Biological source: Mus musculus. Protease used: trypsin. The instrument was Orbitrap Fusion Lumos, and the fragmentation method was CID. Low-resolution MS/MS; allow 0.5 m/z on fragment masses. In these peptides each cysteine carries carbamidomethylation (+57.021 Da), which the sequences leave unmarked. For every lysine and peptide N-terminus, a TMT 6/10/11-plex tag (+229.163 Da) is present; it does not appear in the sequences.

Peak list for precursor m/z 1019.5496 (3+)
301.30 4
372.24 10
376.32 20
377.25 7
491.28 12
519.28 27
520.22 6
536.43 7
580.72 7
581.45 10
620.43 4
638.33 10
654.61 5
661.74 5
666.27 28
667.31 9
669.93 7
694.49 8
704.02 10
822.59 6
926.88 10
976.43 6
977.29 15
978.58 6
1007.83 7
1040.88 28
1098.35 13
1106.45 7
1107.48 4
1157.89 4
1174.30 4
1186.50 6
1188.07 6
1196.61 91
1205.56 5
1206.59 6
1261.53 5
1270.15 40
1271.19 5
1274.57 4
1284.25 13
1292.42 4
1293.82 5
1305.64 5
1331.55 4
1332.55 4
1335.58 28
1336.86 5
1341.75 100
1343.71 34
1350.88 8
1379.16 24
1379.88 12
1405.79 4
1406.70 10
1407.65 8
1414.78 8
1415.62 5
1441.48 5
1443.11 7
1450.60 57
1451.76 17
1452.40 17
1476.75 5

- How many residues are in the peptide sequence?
  23 amino acid residues.

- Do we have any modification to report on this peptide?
  The answer is no.

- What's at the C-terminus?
  Residue: lysine (K).

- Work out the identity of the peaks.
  [(301.30, "b1"), (372.24, "b2"), (376.32, "y1"), (377.25, "y1 13C"), (491.28, "y2"), (519.28, "b3"), (520.22, "b3 13C"), (620.43, "y3"), (638.33, "a4"), (666.27, "b4"), (667.31, "b4 13C"), (694.49, "b11-18^2"), (926.88, "y14^2"), (1040.88, "y16^2"), (1098.35, "y17^2"), (1106.45, "b8"), (1107.48, "b8 13C"), (1196.61, "y19^2"), (1205.56, "b9"), (1270.15, "y20^2"), (1379.16, "y22^2"), (1405.79, "b11"), (1476.75, "b12")]

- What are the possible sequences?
  AAFFPVDEVSIAYLLQTGREEDK
Probability: 0.99